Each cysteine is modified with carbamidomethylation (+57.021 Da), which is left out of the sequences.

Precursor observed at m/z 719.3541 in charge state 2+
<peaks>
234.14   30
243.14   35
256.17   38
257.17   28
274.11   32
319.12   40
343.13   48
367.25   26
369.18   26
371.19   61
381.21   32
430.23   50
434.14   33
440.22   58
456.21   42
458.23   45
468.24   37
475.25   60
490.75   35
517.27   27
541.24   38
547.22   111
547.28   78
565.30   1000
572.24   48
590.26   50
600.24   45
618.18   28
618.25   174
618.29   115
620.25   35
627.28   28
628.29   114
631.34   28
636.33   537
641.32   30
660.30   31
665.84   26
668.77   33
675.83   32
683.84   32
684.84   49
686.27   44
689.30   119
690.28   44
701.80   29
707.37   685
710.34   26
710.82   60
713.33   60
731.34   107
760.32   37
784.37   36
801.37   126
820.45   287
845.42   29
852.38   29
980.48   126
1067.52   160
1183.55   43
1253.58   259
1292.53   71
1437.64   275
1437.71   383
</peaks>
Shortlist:
#1 ALADSCIAAPSFSK 0.99
Chemical formula: C62H100N16O21S | Precursor error: -2.3 ppm | Intensity explained: 71% | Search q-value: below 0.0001 | Organism: Akkermansia muciniphila
Matched peaks: y2 = 234.14; b3 = 256.17; b4 = 371.19; y3 = 381.21; a5 = 430.23; int(ADSC) = 434.14; b5-H2O = 440.22; b5 = 458.23; y4 = 468.24; y9^2 = 490.75; y5-H2O = 547.28; y5 = 565.30; a6 = 590.26; b6-H2O = 600.24; b6 = 618.25; y12-H2O^2 = 618.29; y6 = 636.33; y13^2 = 683.84; y7 = 707.37; parent-H2O^2 = 710.34; b7-H2O = 713.33; b7 = 731.34; b8-H2O = 784.37; y8 = 820.45; y9 = 980.48; y10 = 1067.52; y12 = 1253.58; parent = 1437.71

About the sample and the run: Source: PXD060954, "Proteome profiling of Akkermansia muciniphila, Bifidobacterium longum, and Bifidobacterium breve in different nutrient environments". Source organism: Akkermansia muciniphila ATCC BAA-835. Experimental condition: strain: ATCC BAA-835; treatment: monoculture; medium: BHI base medium; material: cell pellet; time: 24 h. The protease used was trypsin. Spectra were acquired on timsTOF Pro.